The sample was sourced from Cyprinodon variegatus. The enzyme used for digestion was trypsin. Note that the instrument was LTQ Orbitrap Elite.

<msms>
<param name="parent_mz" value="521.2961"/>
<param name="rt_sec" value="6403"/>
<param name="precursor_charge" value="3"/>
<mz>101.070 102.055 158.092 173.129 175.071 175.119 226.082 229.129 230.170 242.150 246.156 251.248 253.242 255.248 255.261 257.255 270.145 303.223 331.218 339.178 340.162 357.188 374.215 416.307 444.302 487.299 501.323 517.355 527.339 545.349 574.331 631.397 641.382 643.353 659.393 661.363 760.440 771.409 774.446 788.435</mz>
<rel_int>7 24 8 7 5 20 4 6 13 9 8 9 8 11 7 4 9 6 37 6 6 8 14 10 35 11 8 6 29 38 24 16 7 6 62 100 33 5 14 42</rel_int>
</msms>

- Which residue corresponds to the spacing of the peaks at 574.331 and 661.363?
  The residue mass of serine (S) is 87.032, which matches the gap of 87.032.

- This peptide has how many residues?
  Residue count: 12.

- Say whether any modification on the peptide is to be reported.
  Yes, this peptide carries a TMT 6/10/11-plex tag on the N-terminus.

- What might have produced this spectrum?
  (tmt)-TLTNEISSLQAR (confident)

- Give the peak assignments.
  y6 = 661.363, b4 = 659.393, b5 = 788.435, b3 = 545.349, b1 = 331.218, b2 = 444.302, a5 = 760.440, b3-18 = 527.339, imm E = 102.055, y5 = 574.331, y1 = 175.119, a4 = 631.397, y7 = 774.446, y3 = 374.215, cleaved tag = 230.170, y4 = 487.299, a2 = 416.307, internal LQ = 242.150, y1-17 = 158.092, y2 = 246.156, y3-17 = 357.188, b4-18 = 641.382, imm Q = 101.070, a3 = 517.355, y2-17 = 229.129, a1 = 303.223, y6-18 = 643.353, b5-17 = 771.409, internal SS = 175.071

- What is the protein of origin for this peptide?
  Dolichyl-diphosphooligosaccharide--protein glycosyltransferase subunit 1 (A0A3Q2GGC5), residues 518 to 529; number of other genes with the same peptide: 3.

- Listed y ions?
  y1, y2, y3, y4, y5, y6 and y7.

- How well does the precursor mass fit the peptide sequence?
  Theory gives m/z 521.2964; the error is then -0.6 ppm.

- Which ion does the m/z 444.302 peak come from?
  The ion b2 accounts for m/z 444.302: the first 2 residues (TL), charge 1+.